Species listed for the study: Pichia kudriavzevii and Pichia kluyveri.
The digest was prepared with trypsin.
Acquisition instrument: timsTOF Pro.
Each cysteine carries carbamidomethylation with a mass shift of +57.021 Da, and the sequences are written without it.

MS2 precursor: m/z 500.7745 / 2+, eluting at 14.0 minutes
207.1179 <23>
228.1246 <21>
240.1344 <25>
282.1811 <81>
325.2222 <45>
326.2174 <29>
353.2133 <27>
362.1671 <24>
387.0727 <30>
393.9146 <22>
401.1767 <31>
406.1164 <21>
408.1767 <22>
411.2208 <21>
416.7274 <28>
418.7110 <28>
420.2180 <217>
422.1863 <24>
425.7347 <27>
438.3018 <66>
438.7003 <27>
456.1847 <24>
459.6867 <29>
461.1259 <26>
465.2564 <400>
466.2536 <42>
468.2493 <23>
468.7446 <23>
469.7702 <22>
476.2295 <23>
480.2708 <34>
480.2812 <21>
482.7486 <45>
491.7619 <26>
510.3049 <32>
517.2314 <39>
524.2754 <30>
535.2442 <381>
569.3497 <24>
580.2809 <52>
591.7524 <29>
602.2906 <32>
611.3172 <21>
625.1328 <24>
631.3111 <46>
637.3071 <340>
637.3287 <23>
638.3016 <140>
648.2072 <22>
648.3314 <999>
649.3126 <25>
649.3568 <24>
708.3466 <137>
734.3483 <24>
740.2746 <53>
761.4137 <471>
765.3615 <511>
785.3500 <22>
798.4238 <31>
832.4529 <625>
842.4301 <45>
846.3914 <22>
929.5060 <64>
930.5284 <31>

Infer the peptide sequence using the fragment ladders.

The precursor appears at m/z 500.7745 with charge 2+; its neutral mass is 999.534 Da.

y ladder, starting at 19.018 for water plus a proton, read from the C-terminus:
y(n) 420.2180: +401.2002 = a stretch that the mass alone does not identify
y(n) 535.2442: +115.0262 = D
y(n) 648.3314: +113.0872 = L/I
y(n) 761.4137: +113.0823 = L/I
y(n) 832.4529: +71.0392 = A
y(n) 929.5060: +97.0531 = P
The gap from the last y ion to the whole peptide (MH+) is 71.04, which corresponds to A

b ladder, read from the N-terminal end, beginning with a proton (1.007):
b(n) 240.1344: +239.1271 = a stretch that the mass alone does not identify
b(n) 353.2133: +113.0789 = L/I

Sequence with mass gaps: APALLD<401.2002>. Any L could be I.

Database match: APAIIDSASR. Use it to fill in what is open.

401.2002: SASR, 401.202 by calculation
Calculated mass 999.535 Da; observed 999.534 Da.

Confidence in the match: confident
Peak annotations: 420.22 y4, 535.24 y5, 648.33 y6, 761.41 y7, 832.45 y8, 416.73 y8²⁺, 929.51 y9, 465.26 y9²⁺, 240.13 b3, 353.21 b4, 517.23 y5-H2O, 631.31 y6-NH3, 325.22 a4, 282.18 int PAI